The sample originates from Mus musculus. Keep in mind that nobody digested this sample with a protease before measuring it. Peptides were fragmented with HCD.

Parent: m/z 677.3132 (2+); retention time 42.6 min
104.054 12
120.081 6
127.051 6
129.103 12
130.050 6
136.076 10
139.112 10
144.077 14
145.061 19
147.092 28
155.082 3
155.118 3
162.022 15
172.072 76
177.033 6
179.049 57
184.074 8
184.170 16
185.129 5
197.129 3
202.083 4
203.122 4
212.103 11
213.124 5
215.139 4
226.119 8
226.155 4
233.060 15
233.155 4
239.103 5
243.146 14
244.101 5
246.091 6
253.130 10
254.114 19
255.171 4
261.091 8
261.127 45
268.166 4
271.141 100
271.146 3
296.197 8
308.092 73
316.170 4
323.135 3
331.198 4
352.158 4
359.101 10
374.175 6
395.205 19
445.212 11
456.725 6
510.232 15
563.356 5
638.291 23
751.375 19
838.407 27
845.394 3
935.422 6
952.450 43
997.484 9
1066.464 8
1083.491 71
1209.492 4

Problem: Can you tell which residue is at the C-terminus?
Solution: Residue: glycine (G).

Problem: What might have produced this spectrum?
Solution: NGVMNSLQDRYG
Est. probability: 99%
Also possible: -

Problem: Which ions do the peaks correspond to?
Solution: {"239.103": "y2", "395.205": "y3", "510.232": "y4", "638.291": "y5", "751.375": "y6", "838.407": "y7", "952.450": "y8", "1083.491": "y9", "172.072": "b2", "271.141": "b3", "935.422": "y8-NH3", "1066.464": "y9-NH3", "253.130": "b3-H2O", "254.114": "b3-NH3", "144.077": "a2", "243.146": "a3", "184.074": "internal NS-H2O", "202.083": "internal NS", "246.091": "internal MN", "104.054": "immonium M", "136.076": "immonium Y"}